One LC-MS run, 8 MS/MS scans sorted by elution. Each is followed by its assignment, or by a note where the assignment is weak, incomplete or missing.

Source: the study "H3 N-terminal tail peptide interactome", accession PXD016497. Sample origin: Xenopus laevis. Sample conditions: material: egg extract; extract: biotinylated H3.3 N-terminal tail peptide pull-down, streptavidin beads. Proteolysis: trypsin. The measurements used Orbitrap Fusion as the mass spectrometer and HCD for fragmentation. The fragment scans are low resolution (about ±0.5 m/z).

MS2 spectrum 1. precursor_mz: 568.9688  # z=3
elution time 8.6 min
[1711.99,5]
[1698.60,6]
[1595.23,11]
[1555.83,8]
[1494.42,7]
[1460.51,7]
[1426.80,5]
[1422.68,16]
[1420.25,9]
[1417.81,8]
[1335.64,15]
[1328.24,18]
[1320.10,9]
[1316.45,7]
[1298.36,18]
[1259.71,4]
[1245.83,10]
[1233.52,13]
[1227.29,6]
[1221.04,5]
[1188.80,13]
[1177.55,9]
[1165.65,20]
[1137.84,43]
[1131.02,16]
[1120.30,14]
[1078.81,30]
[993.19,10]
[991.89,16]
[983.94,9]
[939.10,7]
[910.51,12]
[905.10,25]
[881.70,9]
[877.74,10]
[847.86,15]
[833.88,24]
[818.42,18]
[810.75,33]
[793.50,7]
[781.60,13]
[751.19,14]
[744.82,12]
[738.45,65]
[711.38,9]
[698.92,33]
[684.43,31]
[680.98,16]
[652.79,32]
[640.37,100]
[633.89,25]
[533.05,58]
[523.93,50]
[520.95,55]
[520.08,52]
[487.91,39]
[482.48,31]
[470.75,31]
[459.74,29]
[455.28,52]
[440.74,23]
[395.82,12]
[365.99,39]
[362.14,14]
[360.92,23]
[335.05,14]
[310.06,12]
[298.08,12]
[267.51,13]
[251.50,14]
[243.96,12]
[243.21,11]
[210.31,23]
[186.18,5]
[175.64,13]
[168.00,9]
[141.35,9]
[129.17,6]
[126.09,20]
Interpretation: none found

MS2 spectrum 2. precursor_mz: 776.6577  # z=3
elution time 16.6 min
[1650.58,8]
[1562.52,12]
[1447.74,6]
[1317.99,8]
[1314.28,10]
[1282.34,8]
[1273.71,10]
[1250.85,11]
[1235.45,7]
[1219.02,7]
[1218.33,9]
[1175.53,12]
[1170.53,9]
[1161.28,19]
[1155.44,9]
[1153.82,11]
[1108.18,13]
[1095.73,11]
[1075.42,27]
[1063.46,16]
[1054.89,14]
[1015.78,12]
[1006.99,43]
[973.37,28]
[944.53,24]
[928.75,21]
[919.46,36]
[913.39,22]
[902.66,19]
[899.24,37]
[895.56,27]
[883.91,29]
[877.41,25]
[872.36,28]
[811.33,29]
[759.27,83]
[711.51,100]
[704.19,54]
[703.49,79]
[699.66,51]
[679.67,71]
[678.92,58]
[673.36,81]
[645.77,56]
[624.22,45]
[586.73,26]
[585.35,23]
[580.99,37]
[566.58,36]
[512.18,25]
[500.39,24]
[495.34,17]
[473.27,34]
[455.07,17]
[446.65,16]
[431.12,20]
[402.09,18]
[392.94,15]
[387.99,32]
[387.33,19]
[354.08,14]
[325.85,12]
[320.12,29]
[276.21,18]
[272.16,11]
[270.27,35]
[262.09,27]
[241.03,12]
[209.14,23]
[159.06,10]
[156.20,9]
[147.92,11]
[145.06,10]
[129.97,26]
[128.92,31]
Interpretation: no reliable match

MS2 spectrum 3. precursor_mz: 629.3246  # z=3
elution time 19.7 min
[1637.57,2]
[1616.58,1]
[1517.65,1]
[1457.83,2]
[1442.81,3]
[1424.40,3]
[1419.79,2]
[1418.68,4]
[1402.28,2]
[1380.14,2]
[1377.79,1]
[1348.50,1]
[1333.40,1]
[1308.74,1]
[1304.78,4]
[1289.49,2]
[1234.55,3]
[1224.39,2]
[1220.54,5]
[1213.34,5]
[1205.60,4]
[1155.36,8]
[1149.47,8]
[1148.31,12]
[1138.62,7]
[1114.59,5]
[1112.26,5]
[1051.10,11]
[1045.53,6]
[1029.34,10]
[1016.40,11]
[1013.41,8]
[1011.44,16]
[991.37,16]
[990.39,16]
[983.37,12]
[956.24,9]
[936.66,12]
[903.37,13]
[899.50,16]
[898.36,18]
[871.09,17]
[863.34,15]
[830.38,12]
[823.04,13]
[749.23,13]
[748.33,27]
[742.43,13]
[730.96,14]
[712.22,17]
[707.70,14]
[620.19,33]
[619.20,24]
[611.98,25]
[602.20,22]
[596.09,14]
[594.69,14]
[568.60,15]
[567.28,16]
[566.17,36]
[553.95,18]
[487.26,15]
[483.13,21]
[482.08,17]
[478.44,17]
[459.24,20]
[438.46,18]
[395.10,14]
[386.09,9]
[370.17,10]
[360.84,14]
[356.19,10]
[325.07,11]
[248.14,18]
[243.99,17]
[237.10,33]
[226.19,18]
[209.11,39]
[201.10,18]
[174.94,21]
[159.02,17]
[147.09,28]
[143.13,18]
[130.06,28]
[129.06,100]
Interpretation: KVAAPVTASANQEESVER
Confidence: 80%
Lower-ranked matches: -
Annotation: 174.94 (y1); 370.17 (b4); 386.09 (y3-NH3); 566.17 (b6); 567.28 (b6 isotope); 602.20 (y5-NH3); 619.20 (y5); 742.43 (b15²⁺); 748.33 (y6); 749.23 (y6 isotope); 830.38 (y16²⁺); 990.39 (y8); 1138.62 (b12); 1148.31 (y10); 1149.47 (y10 isotope)

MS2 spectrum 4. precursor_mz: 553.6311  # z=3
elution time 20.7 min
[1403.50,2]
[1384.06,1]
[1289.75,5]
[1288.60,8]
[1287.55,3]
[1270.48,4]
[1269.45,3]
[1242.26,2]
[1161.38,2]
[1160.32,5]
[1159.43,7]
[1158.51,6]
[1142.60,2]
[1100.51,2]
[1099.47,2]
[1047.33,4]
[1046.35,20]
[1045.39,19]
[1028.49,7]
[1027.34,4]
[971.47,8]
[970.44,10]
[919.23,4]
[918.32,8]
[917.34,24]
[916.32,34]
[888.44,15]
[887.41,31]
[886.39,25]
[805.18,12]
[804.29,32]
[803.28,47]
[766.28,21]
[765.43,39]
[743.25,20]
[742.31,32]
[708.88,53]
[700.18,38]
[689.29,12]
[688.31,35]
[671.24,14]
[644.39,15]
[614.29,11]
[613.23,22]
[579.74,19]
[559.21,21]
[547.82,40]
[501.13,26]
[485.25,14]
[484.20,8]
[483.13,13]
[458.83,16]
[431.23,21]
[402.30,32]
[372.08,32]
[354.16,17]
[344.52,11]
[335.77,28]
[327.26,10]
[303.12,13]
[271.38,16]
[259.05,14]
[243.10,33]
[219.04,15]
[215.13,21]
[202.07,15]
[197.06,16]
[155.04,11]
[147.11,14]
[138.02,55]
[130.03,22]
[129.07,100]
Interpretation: KLEELELDEQQRK with an M+1 precursor
Confidence: 90%
Lower-ranked matches: -
Annotation: 129.07 (y1-H2O); 147.11 (y1); 303.12 (y2); 344.52 (y5²⁺); 354.16 (b3-NH3); 372.08 (b6²⁺); 402.30 (y6²⁺); 431.23 (y3); 458.83 (y7²⁺); 483.13 (b4-NH3); 559.21 (y4); 579.74 (y9²⁺); 613.23 (b5); 644.39 (y10²⁺); 671.24 (y5-NH3); 688.31 (y5); 689.29 (y5 isotope); 708.88 (y11²⁺); 742.31 (b6); 743.25 (b6 isotope); 765.43 (y12²⁺); 803.28 (y6); 916.32 (y7); 917.34 (y7 isotope); 970.44 (b8); 1027.34 (y8-H2O); 1028.49 (y8-NH3); 1045.39 (y8); 1099.47 (b9); 1100.51 (b9 isotope); 1158.51 (y9); 1269.45 (y10-H2O); 1270.48 (y10-NH3); 1287.55 (y10)

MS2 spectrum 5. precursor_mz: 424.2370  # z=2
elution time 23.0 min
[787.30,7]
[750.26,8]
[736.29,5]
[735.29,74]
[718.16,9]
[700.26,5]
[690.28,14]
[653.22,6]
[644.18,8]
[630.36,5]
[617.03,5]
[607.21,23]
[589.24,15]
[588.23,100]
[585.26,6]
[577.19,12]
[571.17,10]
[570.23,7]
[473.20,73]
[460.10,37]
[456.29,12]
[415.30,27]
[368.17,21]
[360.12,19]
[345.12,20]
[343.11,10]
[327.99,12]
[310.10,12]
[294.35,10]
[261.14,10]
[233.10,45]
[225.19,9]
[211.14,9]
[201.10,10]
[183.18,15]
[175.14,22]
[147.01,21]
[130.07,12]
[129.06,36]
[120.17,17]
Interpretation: no reliable match

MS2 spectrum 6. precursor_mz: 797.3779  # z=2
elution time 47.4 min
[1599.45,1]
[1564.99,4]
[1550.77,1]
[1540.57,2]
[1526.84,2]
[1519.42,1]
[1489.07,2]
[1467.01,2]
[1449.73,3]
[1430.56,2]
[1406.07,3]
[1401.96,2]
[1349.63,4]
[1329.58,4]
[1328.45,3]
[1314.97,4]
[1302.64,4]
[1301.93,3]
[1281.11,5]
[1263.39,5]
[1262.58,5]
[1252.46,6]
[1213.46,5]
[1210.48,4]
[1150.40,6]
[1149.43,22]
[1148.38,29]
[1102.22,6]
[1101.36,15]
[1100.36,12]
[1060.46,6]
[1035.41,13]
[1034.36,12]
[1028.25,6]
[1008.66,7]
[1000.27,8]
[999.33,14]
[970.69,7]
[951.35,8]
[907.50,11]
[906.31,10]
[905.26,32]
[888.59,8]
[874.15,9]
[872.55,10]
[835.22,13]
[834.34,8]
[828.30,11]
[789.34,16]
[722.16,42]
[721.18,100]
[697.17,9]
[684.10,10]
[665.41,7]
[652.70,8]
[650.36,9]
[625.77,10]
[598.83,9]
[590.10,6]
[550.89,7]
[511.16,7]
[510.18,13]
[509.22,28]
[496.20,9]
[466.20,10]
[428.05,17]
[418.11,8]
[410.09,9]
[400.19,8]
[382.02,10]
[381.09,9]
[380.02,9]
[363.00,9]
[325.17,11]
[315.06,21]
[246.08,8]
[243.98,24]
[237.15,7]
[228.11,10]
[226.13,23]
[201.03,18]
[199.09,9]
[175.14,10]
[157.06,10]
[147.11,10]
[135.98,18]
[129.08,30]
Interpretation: SGTSLNEAIPDGYNR
Confidence: 99%
Lower-ranked matches: -
Annotation: 135.98 (immonium Y); 157.06 (y1-H2O); 175.14 (y1); 228.11 (b3-H2O); 246.08 (b3); 315.06 (b4-H2O); 418.11 (a5); 428.05 (b5-H2O); 509.22 (y4); 721.18 (y6); 722.16 (y6 isotope); 834.34 (y7); 905.26 (y8); 906.31 (y8 isotope); 1034.36 (y9); 1148.38 (y10); 1149.43 (y10 isotope)

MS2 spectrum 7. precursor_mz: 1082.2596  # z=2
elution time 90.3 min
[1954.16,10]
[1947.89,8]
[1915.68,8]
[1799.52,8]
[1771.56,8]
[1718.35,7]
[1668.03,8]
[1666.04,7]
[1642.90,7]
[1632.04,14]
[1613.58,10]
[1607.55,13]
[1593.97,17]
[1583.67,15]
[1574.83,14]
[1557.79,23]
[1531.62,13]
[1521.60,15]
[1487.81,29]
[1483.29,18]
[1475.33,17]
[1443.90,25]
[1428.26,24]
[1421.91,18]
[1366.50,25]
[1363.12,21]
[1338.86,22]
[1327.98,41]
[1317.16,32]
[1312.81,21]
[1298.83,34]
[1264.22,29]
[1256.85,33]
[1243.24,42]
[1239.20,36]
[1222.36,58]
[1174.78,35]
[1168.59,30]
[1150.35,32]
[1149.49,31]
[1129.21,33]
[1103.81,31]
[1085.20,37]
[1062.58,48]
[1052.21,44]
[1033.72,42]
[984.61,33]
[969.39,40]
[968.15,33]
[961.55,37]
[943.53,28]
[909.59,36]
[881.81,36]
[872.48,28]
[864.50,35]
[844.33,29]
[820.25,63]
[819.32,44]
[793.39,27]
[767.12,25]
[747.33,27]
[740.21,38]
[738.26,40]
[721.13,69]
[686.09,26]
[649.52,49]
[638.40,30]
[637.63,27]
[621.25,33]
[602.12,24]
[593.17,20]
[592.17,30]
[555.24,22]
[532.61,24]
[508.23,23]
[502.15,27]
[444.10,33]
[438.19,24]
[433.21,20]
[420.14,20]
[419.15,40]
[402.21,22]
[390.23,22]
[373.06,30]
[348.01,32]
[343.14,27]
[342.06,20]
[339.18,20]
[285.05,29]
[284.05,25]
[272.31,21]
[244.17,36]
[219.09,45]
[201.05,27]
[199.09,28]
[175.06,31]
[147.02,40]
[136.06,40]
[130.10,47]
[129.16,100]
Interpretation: unassigned

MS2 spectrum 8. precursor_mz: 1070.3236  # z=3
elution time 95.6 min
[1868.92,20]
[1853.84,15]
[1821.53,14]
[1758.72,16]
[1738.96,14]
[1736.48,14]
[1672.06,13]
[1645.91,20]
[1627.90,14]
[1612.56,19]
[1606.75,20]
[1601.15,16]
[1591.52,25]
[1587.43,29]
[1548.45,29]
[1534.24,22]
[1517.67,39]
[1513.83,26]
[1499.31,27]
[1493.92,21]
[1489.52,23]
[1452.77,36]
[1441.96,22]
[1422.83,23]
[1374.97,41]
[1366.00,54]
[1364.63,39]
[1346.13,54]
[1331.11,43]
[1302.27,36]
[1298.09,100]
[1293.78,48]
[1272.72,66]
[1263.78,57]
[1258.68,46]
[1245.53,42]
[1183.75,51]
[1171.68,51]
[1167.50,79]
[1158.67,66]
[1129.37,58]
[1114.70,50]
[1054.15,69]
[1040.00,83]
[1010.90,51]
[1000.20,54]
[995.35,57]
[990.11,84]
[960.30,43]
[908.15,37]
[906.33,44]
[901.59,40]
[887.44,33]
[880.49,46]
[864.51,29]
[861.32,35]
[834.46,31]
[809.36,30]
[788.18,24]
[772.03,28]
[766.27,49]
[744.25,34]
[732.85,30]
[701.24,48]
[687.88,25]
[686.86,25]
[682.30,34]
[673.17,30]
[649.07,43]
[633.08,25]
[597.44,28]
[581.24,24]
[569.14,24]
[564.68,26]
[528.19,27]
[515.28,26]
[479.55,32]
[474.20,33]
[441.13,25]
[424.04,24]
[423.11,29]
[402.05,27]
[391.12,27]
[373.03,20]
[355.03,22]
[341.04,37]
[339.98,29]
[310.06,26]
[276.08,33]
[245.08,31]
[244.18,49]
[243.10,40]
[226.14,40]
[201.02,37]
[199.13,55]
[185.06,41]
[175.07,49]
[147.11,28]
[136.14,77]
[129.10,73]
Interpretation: no reliable match